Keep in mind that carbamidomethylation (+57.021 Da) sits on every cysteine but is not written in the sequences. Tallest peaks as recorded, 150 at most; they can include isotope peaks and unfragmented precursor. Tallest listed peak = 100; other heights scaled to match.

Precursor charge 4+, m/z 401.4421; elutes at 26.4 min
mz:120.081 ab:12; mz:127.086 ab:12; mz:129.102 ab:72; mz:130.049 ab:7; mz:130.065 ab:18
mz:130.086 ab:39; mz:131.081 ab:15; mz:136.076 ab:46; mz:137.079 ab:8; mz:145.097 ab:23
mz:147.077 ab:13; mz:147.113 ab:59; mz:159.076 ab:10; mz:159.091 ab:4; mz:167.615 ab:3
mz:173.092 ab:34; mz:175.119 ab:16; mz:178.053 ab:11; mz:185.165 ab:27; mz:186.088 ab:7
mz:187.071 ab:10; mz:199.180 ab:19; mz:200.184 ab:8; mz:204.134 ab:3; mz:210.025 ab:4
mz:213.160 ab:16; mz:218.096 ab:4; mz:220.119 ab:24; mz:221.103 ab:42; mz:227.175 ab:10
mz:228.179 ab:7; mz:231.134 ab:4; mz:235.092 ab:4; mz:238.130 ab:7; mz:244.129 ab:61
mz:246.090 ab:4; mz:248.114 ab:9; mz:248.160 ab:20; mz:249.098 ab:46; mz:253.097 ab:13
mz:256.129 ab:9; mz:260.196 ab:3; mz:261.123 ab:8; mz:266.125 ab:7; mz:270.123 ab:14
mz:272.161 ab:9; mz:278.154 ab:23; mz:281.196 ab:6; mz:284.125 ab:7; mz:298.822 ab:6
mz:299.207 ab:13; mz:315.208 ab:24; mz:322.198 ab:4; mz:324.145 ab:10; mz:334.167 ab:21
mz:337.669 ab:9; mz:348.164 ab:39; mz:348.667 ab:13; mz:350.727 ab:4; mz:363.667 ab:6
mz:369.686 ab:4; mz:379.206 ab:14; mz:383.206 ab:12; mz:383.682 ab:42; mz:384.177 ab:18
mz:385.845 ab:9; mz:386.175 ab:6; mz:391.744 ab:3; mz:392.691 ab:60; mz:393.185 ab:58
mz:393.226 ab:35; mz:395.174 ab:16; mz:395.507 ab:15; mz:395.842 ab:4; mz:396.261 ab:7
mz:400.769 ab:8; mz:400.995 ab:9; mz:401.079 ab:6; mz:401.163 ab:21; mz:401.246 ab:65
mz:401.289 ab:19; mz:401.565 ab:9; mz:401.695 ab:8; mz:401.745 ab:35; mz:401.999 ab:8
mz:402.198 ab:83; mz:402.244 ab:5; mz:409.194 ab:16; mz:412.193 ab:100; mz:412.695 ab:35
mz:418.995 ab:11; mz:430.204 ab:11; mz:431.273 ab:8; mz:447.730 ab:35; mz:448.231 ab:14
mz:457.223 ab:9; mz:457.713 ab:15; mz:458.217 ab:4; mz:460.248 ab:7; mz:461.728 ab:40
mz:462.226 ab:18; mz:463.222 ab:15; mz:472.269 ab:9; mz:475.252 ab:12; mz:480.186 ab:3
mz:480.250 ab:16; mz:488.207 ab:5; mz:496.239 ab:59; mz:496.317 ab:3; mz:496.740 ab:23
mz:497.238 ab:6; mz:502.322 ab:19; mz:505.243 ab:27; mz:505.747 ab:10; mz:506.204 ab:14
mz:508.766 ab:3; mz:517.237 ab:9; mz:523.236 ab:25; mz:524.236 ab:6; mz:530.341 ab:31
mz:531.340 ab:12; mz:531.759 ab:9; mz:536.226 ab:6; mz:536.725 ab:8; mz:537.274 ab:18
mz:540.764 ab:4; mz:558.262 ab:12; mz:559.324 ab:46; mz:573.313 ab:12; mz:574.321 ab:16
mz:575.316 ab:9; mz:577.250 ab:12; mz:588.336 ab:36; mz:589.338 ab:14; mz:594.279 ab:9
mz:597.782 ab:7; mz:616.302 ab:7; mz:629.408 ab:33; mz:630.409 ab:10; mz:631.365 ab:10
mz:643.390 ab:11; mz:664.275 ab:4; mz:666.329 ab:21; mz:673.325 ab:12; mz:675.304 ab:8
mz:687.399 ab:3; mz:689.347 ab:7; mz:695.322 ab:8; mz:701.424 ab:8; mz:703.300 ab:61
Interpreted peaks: {"147.113": "y1+", "278.154": "y2+", "409.194": "y3+", "523.236": "y4+", "594.279": "y5+", "430.204": "b4+", "558.262": "b6+", "695.322": "b7+", "348.164": "b7++", "383.682": "b8++", "412.193": "b9++", "461.728": "b10++", "505.243": "b11++", "540.764": "b12++", "597.782": "b13++", "129.102": "y1-H2O+", "130.086": "y1-NH3+", "261.123": "y2-NH3+", "577.250": "y5-NH3+", "664.275": "y6-NH3+", "496.239": "b11-H2O++", "531.759": "b12-H2O++", "244.129": "GVS internal", "266.125": "AGH internal", "348.667": "b7++ M+1", "412.695": "b9++ M+1", "462.226": "b10++ M+1", "496.740": "b11-H2O++ M+1", "497.238": "b11-H2O++ M+2", "505.747": "b11++ M+1", "524.236": "y4+ M+1"}
Ranked matches:
  SRADAGHAGVSANMMK | confident, 99%
Elemental formula: C63H107N23O22S2; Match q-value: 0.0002; Protein: Spindlin-1 (SPIN1, Q9Y657); Position in protein: 13-28; Residues the ladder does not order: S1-D4, A5-G6

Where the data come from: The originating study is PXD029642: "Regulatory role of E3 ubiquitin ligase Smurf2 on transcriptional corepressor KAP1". organism=Homo sapiens. Recorded for this sample: strain: HEK293T; material: cells; genotype: FLAG-KAP1 overexpression. The peptides result from digestion with trypsin. The spectra come from Q Exactive, and fragmentation was by HCD.